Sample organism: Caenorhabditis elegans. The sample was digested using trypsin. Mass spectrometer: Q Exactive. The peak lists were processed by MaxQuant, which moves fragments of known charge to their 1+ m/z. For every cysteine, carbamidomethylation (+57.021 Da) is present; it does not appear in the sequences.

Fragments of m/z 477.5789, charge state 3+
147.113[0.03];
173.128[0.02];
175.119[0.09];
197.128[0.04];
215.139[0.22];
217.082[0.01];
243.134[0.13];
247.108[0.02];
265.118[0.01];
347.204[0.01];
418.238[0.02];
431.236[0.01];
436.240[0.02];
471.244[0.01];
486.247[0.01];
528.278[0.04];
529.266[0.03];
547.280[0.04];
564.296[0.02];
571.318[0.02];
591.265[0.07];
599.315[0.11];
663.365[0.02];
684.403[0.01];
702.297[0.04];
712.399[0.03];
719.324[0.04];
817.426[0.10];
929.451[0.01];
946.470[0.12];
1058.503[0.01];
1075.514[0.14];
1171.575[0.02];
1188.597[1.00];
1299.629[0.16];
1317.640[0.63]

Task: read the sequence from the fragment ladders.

Precursor at m/z 477.5789 and 3+, hence neutral mass 1429.715 Da.

y ions in order from the C-terminus, measured from water plus a proton (19.018):
y1 175.119: +156.101 = R
y3 347.204: +172.085 = a gap that could be A + T
y4 418.238: +71.034 = A
y5 547.280: +129.042 = E
y7 817.426: +270.146 = a gap that could be N + R
y8 946.470: +129.044 = E
y9 1075.514: +129.044 = E
y10 1188.597: +113.083 = L/I
y11 1317.640: +129.043 = E
What is left from the last y ion to MH+: 113.08 = L/I

Result: LELEE[270.146 Da]EA[172.085 Da]R, incomplete where a mass is shown. L = Leu or Ile.

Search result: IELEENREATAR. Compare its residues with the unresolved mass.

The gap of 270.146 is NR, calculated 270.144.
The gap of 172.085 is TA, calculated 172.085.
Calculated mass 1429.716 Da; observed 1429.715 Da.

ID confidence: almost certain, 99%
Annotation:
175.119: y1+
215.139: a2+
243.134: b2+
347.204: y3+
418.238: y4+
547.280: y5+
817.426: y7+
929.451: y8-NH3+
946.470: y8+
1075.514: y9+
1171.575: y10-NH3+
1188.597: y10+
1299.629: y11-H2O+
1317.640: y11+